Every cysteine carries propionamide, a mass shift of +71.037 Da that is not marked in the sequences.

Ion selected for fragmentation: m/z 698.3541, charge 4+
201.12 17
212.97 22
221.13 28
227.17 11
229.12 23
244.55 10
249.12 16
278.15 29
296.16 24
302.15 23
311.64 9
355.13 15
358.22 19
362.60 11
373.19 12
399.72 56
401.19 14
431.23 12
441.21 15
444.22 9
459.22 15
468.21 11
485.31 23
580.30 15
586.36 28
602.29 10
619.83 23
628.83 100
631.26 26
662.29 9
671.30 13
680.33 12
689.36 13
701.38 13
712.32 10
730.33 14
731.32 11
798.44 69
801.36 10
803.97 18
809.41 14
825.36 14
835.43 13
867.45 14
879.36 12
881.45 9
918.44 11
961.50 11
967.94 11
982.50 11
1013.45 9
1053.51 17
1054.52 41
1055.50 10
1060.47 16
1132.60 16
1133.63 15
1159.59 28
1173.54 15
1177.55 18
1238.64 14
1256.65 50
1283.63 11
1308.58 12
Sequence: FTPETTSDVAAGMLIPPTYPDTPIQK (probable, 90%)
Formula: C126H196N28O41S
Matched intensity: 57%
Backbone bonds with an ion: 11 of 25
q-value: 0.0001
Source protein: D-aspartate oxidase (DDO, P31228)
Residues: 38-63
Species: Bos taurus
Residues the ladder does not order: F1-T2, P3-D8, V9-G12, P17-T18, P23-K26
Assigned peaks: a2 (221.13), LI internal (227.17), b2 (249.12), PPT-H2O internal (278.15), PPT internal (296.16), GML internal (302.15), MLI internal (358.22), AGML internal (373.19), y7(2+) (399.72), PPTY internal (459.22), y4 (485.31), y10(2+) (580.30), y5 (586.36), y11-H2O(2+) (619.83), y11(2+) (628.83), PETTSD internal (631.26), PPTYPD internal (671.30), y6 (701.38), y7 (798.44), b8 (879.36), y8 (961.50), y10 (1159.59), b12 (1177.55), y11-H2O (1238.64), y11 (1256.65), b13 (1308.58)

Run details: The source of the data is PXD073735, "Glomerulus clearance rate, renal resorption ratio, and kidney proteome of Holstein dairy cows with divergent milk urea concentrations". The sample was prepared from Bos taurus. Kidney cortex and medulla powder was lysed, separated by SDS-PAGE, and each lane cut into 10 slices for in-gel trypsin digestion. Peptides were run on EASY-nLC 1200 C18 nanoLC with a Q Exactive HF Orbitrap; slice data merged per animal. The sample: strain: German Holstein; material: kidney cortex and medulla; medium: total mixed ration, 15% crude protein. Proteins were digested with trypsin. Analysis was carried out on Q Exactive HF.